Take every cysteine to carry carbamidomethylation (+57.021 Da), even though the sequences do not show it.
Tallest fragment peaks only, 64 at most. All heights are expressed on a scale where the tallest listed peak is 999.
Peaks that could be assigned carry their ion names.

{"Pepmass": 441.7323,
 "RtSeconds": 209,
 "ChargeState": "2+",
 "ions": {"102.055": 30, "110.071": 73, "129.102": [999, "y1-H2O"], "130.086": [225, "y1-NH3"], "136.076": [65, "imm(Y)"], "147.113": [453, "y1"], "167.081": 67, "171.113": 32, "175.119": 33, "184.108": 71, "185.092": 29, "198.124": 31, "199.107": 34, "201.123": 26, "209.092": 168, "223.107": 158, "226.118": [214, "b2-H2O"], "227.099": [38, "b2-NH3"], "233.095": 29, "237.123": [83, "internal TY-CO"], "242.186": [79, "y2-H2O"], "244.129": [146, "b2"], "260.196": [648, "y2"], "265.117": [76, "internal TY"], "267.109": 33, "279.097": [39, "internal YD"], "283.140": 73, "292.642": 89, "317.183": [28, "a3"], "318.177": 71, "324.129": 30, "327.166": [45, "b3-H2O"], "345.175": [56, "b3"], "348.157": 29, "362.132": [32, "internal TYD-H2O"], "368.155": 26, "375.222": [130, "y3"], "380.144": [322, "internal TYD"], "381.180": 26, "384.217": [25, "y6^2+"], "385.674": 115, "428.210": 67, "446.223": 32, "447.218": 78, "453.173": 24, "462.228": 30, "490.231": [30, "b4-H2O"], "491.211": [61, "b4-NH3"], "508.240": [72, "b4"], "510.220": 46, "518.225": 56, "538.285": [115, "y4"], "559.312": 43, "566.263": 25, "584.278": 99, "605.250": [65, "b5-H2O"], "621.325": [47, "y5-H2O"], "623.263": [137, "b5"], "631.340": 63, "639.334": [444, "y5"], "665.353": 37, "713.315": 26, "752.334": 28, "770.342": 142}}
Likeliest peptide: DKTYDLK - 99%
PTMs: none
Precursor error: +0.7 ppm
Matched intensity: 69%
Bond coverage: 6 of 6
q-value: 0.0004

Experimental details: Proteolysis was carried out with trypsin. The mass spectrometer was Orbitrap Fusion Lumos.